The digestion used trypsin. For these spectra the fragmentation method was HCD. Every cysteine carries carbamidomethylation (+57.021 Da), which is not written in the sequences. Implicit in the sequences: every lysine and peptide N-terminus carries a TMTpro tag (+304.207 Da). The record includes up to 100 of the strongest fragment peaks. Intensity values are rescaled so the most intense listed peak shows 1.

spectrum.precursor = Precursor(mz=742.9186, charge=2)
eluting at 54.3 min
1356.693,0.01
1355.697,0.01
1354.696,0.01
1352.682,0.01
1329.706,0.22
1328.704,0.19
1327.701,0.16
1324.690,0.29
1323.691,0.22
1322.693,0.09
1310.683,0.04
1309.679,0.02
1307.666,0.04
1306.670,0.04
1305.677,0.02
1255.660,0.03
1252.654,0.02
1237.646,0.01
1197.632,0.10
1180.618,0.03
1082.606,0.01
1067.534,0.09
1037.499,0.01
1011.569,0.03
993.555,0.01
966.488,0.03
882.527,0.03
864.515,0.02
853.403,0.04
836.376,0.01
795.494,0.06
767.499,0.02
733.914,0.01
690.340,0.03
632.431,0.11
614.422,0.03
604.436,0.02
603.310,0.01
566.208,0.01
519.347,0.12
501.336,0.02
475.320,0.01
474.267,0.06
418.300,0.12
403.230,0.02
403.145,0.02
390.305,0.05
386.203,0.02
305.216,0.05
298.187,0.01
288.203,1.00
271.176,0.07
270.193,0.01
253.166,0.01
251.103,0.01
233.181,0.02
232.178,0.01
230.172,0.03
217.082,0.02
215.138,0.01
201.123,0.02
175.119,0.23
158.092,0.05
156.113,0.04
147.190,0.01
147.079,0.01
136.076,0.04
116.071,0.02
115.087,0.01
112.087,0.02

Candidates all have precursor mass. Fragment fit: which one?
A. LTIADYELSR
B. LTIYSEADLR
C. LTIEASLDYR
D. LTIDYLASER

B fits best.

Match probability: 0.99
Assigned peaks:
  112.087 immonium R-NH3
  136.076 immonium Y
  158.092 y1-NH3+
  175.119 y1+
  215.138 internal TI
  217.082 internal SE
  251.103 internal YS
  270.193 y2-H2O+
  271.176 y2-NH3+
  288.203 y2+
  305.216 whole tag
  386.203 y3-NH3+
  390.305 a1+
  403.145 internal SEAD
  403.230 y3+
  418.300 b1+
  474.267 y4+
  501.336 b2-H2O+
  519.347 b2+
  603.310 y5+
  604.436 a3+
  614.422 b3-H2O+
  632.431 b3+
  690.340 y6+
  733.914 prec-H2O++
  767.499 a4+
  795.494 b4+
  836.376 y7-NH3+
  853.403 y7+
  864.515 b5-H2O+
  882.527 b5+
  966.488 y8+
  993.555 b6-H2O+
  1011.569 b6+
  1067.534 y9+
  1082.606 b7+
  1197.632 b8+